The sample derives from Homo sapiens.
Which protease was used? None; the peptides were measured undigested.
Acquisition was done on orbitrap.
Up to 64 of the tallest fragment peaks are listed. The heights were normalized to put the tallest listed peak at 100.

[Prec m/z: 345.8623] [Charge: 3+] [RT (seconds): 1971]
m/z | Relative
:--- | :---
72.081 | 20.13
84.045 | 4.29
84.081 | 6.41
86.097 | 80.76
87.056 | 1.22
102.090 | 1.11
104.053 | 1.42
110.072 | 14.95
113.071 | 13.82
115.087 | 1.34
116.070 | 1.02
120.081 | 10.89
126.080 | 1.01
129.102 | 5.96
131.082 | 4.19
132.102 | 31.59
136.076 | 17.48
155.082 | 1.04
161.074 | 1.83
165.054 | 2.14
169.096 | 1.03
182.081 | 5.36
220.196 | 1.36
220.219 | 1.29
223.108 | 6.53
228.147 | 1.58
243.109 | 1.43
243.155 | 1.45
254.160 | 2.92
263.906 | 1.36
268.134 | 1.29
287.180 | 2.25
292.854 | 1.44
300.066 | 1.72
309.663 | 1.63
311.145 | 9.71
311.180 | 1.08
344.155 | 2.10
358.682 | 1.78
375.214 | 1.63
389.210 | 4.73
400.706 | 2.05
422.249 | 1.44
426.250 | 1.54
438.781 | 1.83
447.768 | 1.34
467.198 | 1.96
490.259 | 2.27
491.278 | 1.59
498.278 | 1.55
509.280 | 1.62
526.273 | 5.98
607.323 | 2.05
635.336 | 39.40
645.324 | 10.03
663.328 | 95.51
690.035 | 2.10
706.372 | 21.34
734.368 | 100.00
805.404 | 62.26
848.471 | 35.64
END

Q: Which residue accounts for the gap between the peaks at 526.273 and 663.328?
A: Subtraction gives 137.055, which matches the residue mass of histidine (H) (137.059).

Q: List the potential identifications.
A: RPGQSHAAVL
ID confidence: 0.99

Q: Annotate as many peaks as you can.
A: 72.081 (immonium V) | 84.045 (immonium Q-NH3) | 86.097 (immonium L/I) | 110.072 (immonium H) | 132.102 (y1) | 155.082 (int PG) | 254.160 (b2) | 311.180 (b3) | 358.682 (b7-H2O++) | 498.278 (a5) | 526.273 (b5) | 635.336 (a6) | 645.324 (b6-H2O) | 663.328 (b6) | 706.372 (a7) | 734.368 (b7) | 805.404 (b8)

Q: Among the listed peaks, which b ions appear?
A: b2, b3, b5, b6, b7 and b8.

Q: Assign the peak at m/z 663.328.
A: You are looking at b6 at m/z 663.328, which corresponds to the first 6 residues (RPGQSH), charge 1+.